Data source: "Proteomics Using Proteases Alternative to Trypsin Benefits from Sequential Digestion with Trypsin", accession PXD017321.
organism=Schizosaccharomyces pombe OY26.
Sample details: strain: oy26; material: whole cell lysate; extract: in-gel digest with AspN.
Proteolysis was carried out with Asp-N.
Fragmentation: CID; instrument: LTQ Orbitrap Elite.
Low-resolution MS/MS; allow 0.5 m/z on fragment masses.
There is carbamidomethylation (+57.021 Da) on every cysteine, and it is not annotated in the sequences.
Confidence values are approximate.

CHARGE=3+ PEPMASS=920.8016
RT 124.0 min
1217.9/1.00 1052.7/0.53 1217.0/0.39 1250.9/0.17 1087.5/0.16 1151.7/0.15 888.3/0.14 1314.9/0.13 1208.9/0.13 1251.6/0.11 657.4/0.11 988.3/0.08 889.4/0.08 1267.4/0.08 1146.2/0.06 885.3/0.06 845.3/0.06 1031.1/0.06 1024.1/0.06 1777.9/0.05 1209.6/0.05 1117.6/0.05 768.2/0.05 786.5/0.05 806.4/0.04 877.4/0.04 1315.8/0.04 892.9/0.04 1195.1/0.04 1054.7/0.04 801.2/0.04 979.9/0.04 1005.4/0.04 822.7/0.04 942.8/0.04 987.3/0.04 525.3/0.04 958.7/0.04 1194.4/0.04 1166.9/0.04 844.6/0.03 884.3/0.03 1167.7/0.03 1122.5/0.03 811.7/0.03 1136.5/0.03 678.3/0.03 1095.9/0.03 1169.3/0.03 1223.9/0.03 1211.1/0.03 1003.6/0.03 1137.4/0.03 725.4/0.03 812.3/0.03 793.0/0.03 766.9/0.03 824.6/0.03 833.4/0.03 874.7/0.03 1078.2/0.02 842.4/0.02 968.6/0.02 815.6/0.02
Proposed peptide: DLVPDLTYFYKQYKSIEPWLQN
Confidence: probable, 90%
Modifications: none
Monoisotopic mass: 2759.3847 Da
Bond coverage: 9 of 21
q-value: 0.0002
Species: Schizosaccharomyces pombe
Residues whose order the peaks leave open: D1-V3, P4-L6, T7-K11, Q12-K14, S15-I16, P18-W19
Assigned peaks:
m/z 657.4: y5
m/z 678.3: b11^2+
m/z 786.5: y6
m/z 888.3: b14^2+
m/z 968.6: y8-H2O
m/z 988.3: b16^2+
m/z 1052.7: b17^2+
m/z 1054.7: y16^2+
m/z 1194.4: b19^2+
m/z 1209.6: b10-H2O
m/z 1217.0: y19^2+
m/z 1250.9: b20^2+
m/z 1314.9: b21^2+